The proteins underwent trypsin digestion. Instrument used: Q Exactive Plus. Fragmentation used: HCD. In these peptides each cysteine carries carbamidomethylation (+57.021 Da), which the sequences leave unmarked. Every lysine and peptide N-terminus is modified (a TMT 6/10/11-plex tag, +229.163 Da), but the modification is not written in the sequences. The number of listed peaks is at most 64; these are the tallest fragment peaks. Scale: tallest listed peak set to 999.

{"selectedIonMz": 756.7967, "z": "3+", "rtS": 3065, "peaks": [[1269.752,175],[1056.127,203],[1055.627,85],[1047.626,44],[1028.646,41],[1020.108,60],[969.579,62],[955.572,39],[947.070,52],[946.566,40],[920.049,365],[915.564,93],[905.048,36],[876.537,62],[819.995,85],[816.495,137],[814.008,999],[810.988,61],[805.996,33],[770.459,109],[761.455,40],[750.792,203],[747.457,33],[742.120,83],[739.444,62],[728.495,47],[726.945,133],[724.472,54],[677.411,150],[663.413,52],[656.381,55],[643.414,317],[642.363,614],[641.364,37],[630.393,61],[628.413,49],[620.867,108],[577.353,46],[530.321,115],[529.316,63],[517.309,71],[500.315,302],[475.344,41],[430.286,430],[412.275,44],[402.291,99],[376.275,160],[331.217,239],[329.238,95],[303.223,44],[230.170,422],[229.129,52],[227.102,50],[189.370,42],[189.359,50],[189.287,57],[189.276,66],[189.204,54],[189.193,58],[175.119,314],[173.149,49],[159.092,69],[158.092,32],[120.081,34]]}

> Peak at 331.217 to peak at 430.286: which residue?
Gap of 99.069 observed, consistent with residue mass 99.068 for valine (V).

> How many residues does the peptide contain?
Residues: 18.

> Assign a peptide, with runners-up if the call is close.
1) TVPDKPGSLVSVLGTIAR (prob. 0.99)

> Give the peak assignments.
ion	m/z
y1-NH3+	158.092
y1+	175.119
y2-NH3+	229.129
tag ion	230.170
a1+	303.223
b1+	331.217
a2+	402.291
b2-H2O+	412.275
b2+	430.286
b5++	500.315
y5+	517.309
b7++	577.353
b8++	620.867
y6+	630.393
b4+	642.363
b9++	677.411
b10++	726.945
prec-H2O+++	750.792
b11-H2O++	761.455
b11++	770.459
b12-H2O++	810.988
y14++	814.008
y8+	816.495
b12++	819.995
b13++	876.537
b14++	905.048
y9+	915.564
y16++	920.049
b15-H2O++	946.566
b15-H2O++ iso1	947.070
b15++	955.572
y17++	969.579
y10+	1028.646
b17++	1047.626
y13+	1269.752

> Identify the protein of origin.
Bifunctional chorismate mutase/prephenate dehydratase (pheA, A0ABX6NGV6), residues 303 to 320; it is shared, with other genes numbering 1.

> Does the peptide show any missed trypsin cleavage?
It has none.

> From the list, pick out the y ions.
y1, y5, y6, y8, y9, y10, y13, y14, y16 and y17.

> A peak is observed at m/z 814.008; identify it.
The signal at m/z 814.008 corresponds to y14++, namely the last 14 residues (KPGSLVSVLGTIAR), charge 2+.